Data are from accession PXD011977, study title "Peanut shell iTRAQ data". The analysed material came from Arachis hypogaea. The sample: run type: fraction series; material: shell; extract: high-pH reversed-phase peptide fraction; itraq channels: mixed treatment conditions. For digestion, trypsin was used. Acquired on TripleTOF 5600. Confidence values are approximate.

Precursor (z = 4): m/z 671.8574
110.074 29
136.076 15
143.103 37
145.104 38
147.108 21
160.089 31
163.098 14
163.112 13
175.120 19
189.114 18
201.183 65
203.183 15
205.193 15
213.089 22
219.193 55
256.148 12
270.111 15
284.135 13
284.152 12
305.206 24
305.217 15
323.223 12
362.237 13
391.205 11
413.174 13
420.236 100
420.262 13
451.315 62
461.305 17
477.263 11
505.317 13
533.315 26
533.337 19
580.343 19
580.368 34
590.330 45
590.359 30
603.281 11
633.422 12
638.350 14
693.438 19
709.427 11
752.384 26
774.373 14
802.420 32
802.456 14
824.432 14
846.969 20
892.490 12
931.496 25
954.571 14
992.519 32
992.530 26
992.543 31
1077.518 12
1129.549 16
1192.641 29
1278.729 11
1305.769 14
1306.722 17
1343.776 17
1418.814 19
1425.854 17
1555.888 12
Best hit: (itraq8)-DLGPDEESLK(itraq8)PWEEK(itraq8) (fairly high)
Modified residues: an iTRAQ 8-plex tag on the N-terminus, an iTRAQ 8-plex tag on K10 and an iTRAQ 8-plex tag on K15; Elemental formula: C99[13C]21H190N27[15N]3O38; Calculated monoisotopic mass: 2683.4473 Da; Intensity explained: 19%; Bond coverage: 5 of 14; Neutral mass: 2683.400 Da
Annotated peaks: [(420.236, "b1"), (451.315, "y1"), (533.315, "b2"), (633.422, "internal SLK(itraq8)"), (802.420, "b5"), (846.969, "b10^2+"), (992.530, "y5")]